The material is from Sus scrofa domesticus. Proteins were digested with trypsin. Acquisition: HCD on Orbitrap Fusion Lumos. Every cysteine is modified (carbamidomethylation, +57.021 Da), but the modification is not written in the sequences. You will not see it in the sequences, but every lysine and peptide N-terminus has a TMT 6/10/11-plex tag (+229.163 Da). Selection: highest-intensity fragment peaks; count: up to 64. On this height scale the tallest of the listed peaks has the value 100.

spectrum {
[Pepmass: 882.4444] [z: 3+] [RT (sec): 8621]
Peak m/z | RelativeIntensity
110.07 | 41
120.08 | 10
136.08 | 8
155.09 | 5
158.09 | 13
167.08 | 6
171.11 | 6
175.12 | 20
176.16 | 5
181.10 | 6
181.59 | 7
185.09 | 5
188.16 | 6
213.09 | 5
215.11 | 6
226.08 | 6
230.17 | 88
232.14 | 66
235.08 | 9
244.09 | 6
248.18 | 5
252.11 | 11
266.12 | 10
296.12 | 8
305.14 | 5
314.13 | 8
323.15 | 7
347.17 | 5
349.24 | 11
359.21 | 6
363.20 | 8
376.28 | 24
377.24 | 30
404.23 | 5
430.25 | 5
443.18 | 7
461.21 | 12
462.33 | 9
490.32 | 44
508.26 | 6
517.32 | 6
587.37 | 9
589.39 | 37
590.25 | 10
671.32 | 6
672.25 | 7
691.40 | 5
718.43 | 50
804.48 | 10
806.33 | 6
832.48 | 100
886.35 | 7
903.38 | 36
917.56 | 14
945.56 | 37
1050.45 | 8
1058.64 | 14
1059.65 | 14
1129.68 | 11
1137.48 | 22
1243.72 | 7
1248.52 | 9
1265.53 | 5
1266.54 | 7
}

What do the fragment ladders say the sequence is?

Precursor m/z 882.4444 at 3+ works out to 2644.311 Da neutral mass.

y ladder from the C-terminus, baseline water + proton = 19.018:
y1 175.12: +156.10 = R
y2 232.14: +57.02 = G
y3 347.17: +115.03 = D
y4 461.21: +114.04 = N
y5 590.25: +129.04 = E
y7 806.33: +216.08 = a gap that may be D + T, or E + S (this step gives no order)
y8 903.38: +97.05 = P
y9 1050.45: +147.07 = F
y10 1137.48: +87.03 = S
y11 1265.53: +128.05 = Q
Delta (MH+ - last y): 1379.79 = a gap, left open

From the N-terminus, the b series, with one proton (1.007) as its origin:
b1 377.24: +376.23 = F with the terminal +229.16
b2 490.32: +113.08 = L/I
b3 589.39: +99.07 = V
b4 718.43: +129.04 = E
b5 832.48: +114.05 = N
b6 945.56: +113.08 = L/I
b7 1058.64: +113.08 = L/I
b8 1129.68: +71.04 = A
b9 1243.72: +114.04 = N

Given the precursor mass, the b ion at 1243.72 and the y ion at 1265.53 break bonds that are 137.08 apart: H

These steps get as far as FLVENLLANHQSFP<gap 216.08>ENDGR, leaving the gaps open. Any L could be I.

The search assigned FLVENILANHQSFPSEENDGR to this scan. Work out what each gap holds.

216.08 Da is SE, whose residues add up to 216.075.
Its calculated mass is 2644.308 Da, and the precursor gives 2644.311.

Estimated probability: 0.99
Interpreted peaks:
y1: 175.12
y2: 232.14
y3: 347.17
y4: 461.21
y5: 590.25
y7: 806.33
y8: 903.38
y9: 1050.45
y10: 1137.48
y11: 1265.53
b1: 377.24
b2: 490.32
b3: 589.39
b4: 718.43
b5: 832.48
b6: 945.56
b7: 1058.64
b8: 1129.68
b9: 1243.72
y1-NH3: 158.09
y2-NH3: 215.11
y8-NH3: 886.35
y11-NH3: 1248.52
a1: 349.24
a2: 462.33
a5: 804.48
a6: 917.56
internal-PS-H2O: 167.08
internal-PS: 185.09
internal-EN-H2O: 226.08
internal-EN: 244.09
internal-NH: 252.11
internal-HQ: 266.12
internal-PSE-H2O: 296.12
internal-PSE: 314.13
internal-ANH: 323.15
internal-PSEE: 443.18
internal-PSEEND: 672.25
Imm-H: 110.07
Imm-F: 120.08
tag ion: 230.17
b7 M+1: 1059.65
y11 M+1: 1266.54